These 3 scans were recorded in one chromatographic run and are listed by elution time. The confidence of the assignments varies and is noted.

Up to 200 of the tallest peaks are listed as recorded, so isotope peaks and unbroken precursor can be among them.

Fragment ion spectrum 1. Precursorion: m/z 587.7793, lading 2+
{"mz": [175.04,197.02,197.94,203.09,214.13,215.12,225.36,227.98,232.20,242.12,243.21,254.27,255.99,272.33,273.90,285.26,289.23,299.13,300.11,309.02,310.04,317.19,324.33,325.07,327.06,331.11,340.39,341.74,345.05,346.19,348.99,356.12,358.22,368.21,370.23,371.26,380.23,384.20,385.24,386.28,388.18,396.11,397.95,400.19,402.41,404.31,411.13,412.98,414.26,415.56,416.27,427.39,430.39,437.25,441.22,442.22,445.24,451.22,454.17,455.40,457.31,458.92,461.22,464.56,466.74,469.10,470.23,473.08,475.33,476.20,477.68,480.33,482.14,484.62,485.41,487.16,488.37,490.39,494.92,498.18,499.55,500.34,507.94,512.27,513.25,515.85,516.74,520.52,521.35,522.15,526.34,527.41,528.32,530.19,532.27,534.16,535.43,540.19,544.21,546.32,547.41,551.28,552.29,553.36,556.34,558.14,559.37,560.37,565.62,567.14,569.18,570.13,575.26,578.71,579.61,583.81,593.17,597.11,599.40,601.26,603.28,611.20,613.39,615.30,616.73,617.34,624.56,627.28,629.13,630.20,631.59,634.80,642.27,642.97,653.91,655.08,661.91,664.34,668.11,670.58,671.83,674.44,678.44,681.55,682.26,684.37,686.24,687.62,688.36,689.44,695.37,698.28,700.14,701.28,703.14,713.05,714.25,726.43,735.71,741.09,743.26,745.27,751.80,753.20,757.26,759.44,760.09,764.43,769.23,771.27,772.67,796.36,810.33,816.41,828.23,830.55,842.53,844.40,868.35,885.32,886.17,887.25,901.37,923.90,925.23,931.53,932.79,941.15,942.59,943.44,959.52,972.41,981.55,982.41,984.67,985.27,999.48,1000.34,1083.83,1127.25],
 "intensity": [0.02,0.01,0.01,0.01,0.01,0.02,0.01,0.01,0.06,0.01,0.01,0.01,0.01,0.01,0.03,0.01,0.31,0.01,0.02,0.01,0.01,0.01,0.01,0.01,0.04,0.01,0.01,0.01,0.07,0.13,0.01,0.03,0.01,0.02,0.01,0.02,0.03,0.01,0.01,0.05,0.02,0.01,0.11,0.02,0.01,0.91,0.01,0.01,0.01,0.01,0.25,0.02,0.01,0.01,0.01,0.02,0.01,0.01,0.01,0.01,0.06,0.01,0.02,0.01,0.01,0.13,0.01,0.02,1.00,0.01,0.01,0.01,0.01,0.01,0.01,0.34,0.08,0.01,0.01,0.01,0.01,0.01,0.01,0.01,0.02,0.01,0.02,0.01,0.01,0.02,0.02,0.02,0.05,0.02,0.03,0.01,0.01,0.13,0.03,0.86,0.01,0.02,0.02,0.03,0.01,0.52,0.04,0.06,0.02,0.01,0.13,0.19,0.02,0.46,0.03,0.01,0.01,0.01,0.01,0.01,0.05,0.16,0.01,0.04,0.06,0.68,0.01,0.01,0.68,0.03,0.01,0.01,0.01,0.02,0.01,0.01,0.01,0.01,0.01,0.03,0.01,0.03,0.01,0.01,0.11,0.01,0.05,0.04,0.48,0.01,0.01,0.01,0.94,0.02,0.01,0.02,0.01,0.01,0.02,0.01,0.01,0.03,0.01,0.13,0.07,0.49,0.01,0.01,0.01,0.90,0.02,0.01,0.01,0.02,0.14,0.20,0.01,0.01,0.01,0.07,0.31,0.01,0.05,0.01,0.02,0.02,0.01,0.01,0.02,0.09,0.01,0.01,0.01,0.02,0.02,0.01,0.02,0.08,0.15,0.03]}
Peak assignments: none made
Proposed peptide: unassigned
Neutral mass: 1173.544 Da

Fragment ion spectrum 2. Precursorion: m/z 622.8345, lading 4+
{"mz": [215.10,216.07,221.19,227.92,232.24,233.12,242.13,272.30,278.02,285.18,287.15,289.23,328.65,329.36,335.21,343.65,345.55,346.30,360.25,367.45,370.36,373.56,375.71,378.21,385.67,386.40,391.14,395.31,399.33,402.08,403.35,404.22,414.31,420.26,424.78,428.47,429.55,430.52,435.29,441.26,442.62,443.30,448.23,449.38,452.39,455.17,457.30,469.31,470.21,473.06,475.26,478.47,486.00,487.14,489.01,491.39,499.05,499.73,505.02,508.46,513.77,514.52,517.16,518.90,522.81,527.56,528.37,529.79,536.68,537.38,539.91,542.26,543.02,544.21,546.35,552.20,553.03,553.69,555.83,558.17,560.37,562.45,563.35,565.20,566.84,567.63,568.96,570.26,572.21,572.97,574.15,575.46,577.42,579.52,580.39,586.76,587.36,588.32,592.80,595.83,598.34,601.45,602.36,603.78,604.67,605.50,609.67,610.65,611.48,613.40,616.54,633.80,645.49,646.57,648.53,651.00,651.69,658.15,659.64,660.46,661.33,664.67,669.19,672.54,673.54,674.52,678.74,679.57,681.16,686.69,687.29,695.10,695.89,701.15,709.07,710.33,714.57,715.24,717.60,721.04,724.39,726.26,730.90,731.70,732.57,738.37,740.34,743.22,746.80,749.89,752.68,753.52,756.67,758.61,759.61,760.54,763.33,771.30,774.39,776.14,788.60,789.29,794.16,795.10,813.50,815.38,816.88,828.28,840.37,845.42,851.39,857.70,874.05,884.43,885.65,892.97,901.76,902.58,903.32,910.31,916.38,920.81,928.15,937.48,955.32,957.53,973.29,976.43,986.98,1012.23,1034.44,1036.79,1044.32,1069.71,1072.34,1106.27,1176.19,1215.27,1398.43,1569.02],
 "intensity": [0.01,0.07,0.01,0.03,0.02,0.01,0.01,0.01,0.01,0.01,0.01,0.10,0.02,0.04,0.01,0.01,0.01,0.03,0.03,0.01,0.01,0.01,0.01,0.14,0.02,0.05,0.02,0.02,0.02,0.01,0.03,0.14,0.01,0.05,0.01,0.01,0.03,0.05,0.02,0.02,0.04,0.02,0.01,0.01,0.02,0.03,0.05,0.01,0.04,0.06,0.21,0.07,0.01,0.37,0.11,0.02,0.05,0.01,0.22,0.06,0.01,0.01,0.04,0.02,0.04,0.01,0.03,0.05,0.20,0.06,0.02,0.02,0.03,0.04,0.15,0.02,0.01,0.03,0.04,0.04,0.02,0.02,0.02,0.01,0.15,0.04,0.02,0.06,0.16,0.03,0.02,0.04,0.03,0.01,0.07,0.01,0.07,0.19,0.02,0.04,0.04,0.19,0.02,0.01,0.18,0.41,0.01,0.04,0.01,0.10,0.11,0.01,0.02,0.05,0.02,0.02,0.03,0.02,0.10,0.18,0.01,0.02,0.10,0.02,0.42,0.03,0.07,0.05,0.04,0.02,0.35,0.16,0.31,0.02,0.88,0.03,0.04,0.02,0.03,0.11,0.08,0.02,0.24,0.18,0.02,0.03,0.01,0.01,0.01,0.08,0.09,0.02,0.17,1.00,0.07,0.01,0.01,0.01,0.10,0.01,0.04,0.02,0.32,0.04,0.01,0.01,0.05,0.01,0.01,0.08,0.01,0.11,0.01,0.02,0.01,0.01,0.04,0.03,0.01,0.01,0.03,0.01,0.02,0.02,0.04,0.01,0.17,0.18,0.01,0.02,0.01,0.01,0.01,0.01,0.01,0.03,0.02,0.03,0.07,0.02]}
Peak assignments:
  976.43 y10+
  616.54 y12++
  673.54 y13++
  709.07 y14++
  794.16 y16++
  857.70 y17++
  601.45 y18+++
  721.04 y22+++
  216.07 b2+
  517.16 b5+
  588.32 b6+
  687.29 b7+
  774.39 b8+
  973.29 b10+
  487.14 b10++
  536.68 b11++
  572.21 b12++
  756.67 b15++
  570.26 b6-H2O+
  669.19 b7-H2O+
  884.43 b9-H2O+
  489.01 y10++ or a5+
  758.61 y15++ or y23+++
Proposed peptide: SQITSAVSQAVANVRPGSSPAVYAK (98%)
Mods: none
Protein's organism: Trichonephila clavipes
Neutral mass: 2487.309 Da

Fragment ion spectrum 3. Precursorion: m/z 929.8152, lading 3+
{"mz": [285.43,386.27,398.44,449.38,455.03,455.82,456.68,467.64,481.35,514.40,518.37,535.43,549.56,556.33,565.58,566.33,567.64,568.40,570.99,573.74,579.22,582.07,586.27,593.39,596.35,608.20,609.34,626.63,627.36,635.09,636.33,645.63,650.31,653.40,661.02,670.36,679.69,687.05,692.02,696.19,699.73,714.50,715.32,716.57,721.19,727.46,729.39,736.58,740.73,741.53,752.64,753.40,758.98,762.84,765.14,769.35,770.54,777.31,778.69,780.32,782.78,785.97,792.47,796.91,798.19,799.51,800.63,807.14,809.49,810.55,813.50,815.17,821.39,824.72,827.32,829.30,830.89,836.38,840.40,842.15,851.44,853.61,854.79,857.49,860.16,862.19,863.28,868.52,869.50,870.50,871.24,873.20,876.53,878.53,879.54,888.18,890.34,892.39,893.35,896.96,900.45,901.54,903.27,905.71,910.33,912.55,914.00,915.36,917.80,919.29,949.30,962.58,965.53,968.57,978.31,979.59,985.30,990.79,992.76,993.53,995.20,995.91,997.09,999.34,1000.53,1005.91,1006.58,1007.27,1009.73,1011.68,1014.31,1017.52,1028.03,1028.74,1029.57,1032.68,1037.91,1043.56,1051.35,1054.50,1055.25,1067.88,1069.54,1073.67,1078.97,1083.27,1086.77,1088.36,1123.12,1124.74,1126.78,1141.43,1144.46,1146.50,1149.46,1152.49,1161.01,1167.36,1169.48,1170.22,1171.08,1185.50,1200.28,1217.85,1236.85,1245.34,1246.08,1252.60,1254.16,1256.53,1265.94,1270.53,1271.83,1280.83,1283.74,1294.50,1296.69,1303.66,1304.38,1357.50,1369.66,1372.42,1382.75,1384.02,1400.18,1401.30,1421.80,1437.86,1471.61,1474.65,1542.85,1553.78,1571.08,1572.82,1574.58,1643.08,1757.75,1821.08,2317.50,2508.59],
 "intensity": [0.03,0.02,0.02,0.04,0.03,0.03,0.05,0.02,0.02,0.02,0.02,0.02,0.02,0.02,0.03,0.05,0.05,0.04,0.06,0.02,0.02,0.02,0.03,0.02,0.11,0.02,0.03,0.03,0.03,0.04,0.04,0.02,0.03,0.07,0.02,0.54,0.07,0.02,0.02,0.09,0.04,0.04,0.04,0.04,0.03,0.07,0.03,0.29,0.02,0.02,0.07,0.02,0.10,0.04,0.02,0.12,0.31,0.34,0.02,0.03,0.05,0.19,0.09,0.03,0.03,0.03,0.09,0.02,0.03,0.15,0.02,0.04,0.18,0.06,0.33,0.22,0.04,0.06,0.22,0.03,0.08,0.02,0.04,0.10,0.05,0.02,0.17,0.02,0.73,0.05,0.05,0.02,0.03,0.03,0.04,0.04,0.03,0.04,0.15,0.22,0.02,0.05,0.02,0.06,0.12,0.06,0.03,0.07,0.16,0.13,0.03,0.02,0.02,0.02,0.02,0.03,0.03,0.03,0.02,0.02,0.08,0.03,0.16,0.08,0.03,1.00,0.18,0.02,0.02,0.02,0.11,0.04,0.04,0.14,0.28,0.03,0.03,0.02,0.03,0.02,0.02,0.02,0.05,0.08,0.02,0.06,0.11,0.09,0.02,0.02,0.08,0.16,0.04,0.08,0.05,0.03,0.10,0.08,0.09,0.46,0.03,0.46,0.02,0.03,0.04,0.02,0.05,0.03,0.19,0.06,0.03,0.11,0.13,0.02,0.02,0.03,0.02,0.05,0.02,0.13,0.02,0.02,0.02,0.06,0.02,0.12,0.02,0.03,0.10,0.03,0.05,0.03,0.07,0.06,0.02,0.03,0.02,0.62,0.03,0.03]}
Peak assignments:
  777.31 y8+
  1146.50 y11+
  851.44 y17++
  586.27 b7+
  827.32 b9+
  1185.50 b13+
  1471.61 b16+
  736.58 b16++
  785.97 b17++
  821.39 b18++
  1005.91 b21++
  1126.78 b24++
  1170.22 b25++
  1254.16 b27++
  1303.66 b28++
  915.36 y9-H2O+
  1014.31 y10-H2O+
  1028.74 y21-H2O++
  696.19 b8-H2O+
  910.33 b10-H2O+
  869.50 b19-H2O++
  997.09 b21-H2O++
  1161.01 b25-H2O++
Proposed peptide: ISGGPSSQITSAVSQAVANVRPGSSPAVY (99%)
Mods: none
Protein's organism: Trichonephila clavipes
Neutral mass: 2786.424 Da

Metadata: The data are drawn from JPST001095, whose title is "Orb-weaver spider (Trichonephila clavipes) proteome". This sample is of Trichonephila clavipes origin. The sample: material: dragline silk. Digestion was done with trypsin. Instrument: LTQ Orbitrap. Expect fragment mass errors of up to 0.5 m/z.